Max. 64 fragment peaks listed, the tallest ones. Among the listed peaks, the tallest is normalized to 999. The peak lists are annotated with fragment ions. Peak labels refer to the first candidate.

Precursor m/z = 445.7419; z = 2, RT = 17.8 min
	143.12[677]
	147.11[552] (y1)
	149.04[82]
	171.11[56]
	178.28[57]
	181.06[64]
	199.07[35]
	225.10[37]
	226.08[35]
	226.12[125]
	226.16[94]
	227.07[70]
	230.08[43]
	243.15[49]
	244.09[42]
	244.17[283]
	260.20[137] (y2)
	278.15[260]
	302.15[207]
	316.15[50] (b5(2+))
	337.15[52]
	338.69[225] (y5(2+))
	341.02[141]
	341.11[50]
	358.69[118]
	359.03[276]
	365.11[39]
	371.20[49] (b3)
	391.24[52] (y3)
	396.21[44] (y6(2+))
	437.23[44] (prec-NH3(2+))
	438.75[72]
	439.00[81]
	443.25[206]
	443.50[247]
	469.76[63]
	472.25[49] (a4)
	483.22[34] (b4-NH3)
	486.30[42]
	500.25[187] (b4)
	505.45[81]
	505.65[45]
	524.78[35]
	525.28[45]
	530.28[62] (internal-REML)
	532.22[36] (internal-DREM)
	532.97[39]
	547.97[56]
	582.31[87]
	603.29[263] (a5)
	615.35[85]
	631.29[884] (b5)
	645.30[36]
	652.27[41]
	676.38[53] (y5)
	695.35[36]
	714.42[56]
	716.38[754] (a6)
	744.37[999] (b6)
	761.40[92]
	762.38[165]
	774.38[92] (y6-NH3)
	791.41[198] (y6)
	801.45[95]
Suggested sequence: VDREMLK [almost certain, 99%]
Mods: none; Bonds covered: 6 of 6; Residues the ladder does not order: none
Probably mixed in: GIQDNSPQHSVENKPK (4+, m/z 445.23): b2 = 171.11, y2 = 244.17, y4 = 486.30, y5 = 615.35, y6 = 714.42, y7 = 801.45

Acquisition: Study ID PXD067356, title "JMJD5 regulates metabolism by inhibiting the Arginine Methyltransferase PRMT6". Organisms in this study: Homo sapiens and Mus musculus. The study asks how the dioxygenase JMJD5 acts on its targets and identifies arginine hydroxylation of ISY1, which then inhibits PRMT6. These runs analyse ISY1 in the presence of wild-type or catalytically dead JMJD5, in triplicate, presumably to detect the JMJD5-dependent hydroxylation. Recorded for this sample: genotype: JMJD5 catalytically dead mutant. Digestion of the proteins employed trypsin. Acquisition details: instrument Orbitrap Fusion Lumos, fragmentation HCD.